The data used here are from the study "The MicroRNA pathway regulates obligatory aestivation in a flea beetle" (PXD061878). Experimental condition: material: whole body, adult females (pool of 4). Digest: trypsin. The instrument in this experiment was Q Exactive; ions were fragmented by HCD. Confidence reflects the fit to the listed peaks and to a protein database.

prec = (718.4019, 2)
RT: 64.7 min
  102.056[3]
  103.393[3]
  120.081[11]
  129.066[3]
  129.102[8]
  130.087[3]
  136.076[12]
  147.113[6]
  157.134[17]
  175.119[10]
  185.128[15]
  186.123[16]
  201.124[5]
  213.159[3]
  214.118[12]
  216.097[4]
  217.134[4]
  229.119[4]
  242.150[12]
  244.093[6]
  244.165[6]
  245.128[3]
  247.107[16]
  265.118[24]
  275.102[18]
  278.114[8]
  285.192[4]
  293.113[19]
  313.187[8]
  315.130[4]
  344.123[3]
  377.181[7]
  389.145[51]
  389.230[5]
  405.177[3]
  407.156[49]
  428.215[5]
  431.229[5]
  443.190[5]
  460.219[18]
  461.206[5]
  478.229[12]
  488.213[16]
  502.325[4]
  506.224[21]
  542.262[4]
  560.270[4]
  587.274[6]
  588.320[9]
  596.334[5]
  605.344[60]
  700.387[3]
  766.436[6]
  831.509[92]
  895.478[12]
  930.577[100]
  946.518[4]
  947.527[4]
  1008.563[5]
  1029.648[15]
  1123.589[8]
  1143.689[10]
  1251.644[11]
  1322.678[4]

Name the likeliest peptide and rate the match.
  EYNVVILPGYLR (confidence 99%)

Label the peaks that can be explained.
175.119 [y1 +R], 605.344 [y5], 831.509 [y7 +IL], 930.577 [y8 +V], 1029.648 [y9 +V], 1143.689 [y10 +N], 293.113 [b2 +EY], 407.156 [b3 +N], 506.224 [b4 +V], 588.320 [y5-NH3], 275.102 [b2-H2O], 389.145 [b3-H2O], 488.213 [b4-H2O], 102.056 [a1], 265.118 [a2], 478.229 [a4], 186.123 [internal-NV-CO], 213.159 [internal-VI], 214.118 [internal-NV], 278.114 [internal-YN], 313.187 [internal-NVV], 377.181 [internal-YNV], 431.229 [internal-LPGY], 136.076 [Y immonium]

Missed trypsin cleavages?
Zero missed sites.

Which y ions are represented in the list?
y1, y5, y7, y8, y9 and y10.

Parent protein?
Uncharacterized protein (PSYICH_LOCUS14317, A0A9P0GLI4), residues 269 to 280.

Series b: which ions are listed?
b2, b3 and b4.